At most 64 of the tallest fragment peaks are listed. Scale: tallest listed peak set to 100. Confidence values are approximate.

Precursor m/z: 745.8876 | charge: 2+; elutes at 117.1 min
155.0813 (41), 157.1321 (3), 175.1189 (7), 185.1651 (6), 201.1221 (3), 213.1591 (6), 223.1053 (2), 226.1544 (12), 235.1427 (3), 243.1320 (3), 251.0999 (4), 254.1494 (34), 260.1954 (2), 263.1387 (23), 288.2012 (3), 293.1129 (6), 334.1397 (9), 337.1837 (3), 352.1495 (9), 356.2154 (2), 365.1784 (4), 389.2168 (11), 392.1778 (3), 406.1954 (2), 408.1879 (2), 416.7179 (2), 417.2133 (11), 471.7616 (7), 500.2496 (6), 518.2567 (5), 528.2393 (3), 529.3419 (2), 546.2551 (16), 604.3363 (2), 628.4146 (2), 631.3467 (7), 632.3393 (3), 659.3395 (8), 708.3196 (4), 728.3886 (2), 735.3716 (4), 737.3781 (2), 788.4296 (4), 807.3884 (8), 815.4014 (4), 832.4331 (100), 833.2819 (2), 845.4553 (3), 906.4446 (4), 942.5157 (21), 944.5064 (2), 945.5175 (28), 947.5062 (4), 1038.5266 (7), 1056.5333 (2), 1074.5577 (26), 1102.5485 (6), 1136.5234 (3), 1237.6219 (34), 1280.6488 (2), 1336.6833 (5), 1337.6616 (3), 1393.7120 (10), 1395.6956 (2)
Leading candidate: PGVYELPMNTTLR
Confidence: firm
PTMs: none | Precursor error: +0.5 ppm | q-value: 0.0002 | Protein: NADH-quinone oxidoreductase subunit F (nuoF, O66841) | Residues: 261-273 | Organism: Aquifex aeolicus | Observed mass: 1489.761 Da | Order not shown by the fragments: P7-M8, N9-T11
Fragment annotation:
832.43 y7
155.08 b2
1237.62 y10
254.15 b3
945.52 y8
1074.56 y9
263.14 internal VY
546.26 b5
226.15 a3
389.22 a4
417.21 b4
1393.71 y12
659.34 b6
175.12 y1
631.35 a6
293.11 internal YE
518.26 a5
1336.68 y11
815.40 y7-17
288.20 y2
528.24 b5-18
243.13 internal EL
235.14 internal VY-28
392.18 internal VYE
604.34 y5
737.38 precursor-17^2
406.20 internal YEL
416.72 y7^2

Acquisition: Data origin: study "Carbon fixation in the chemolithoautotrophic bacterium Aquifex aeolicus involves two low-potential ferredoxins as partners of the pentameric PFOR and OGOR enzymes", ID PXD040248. The origin of the sample is Aquifex aeolicus. The sample: strain: VF5; material: cells; medium: SME mineral medium with thiosulfate under H2/CO2; time: late exponential phase; extract: total protein extract (5% SDS), S-Trap digestion. Peptides were produced with trypsin as the protease. Fragmentation was carried out by HCD, with Q Exactive as the instrument.